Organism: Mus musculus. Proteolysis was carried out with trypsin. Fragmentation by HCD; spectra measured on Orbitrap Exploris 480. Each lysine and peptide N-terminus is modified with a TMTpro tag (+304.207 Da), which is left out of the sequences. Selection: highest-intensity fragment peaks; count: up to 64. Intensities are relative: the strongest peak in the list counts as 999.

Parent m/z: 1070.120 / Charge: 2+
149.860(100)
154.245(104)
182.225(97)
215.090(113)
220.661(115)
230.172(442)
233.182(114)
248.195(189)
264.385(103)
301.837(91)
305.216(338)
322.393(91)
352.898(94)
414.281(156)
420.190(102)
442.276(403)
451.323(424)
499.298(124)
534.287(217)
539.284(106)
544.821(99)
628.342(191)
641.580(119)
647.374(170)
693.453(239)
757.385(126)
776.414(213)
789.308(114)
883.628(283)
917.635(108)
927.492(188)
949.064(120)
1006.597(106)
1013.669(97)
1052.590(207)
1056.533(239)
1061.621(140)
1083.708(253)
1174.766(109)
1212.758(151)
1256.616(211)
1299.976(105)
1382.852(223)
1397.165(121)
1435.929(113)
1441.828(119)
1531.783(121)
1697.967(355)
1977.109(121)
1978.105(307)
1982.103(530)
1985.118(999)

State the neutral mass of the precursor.
2138.225 Da, obtained as 2 × (m/z − 1.00728).

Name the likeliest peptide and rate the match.
#1 HGEEGIEAEKK - 99%

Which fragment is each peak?
mz,ion
305.216,tag ion
414.281,a_1
442.276,b_1
451.323,y_1
499.298,b_2
628.342,b_3
757.385,b_4
883.628,y_2
927.492,b_6
1056.533,b_7
1083.708,y_4
1212.758,y_5
1256.616,b_9
1382.852,y_7
1697.967,y_10